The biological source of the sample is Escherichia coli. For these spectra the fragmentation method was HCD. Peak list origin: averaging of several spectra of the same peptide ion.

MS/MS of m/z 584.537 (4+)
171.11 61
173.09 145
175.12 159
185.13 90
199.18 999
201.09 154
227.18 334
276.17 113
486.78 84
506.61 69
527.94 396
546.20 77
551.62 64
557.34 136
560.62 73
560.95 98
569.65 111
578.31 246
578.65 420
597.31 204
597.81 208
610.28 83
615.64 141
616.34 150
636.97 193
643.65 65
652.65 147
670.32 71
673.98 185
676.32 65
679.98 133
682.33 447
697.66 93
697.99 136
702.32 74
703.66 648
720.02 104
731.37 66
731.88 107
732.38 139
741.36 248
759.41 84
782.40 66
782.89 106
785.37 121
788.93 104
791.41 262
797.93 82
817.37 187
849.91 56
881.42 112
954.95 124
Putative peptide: LLAEFKTEHAQQQHKHDGM[Oxidation]A
Estimated probability: 90%
Modifications: oxidation on M19
Elemental formula: C100H155N31O32S
Calculated monoisotopic mass: 2334.1175 Da
Intensity explained: 39%
Protein: tRNA (guanine-N(1)-)-methyltransferase (trmD, P0A873)
Protein positions: 236-255
Organism: Escherichia coli
Marked peaks:
173.09 → y2-CH4SO
199.18 → a2
227.18 → b2
546.20 → y5
636.97 → y16^3
670.32 → y12-CH4SO^2
679.98 → y17^3
702.32 → y12^2
703.66 → y18^3
741.36 → y19^3
785.37 → y14-CH4SO^2
817.37 → y14^2
881.42 → y15^2
954.95 → y16^2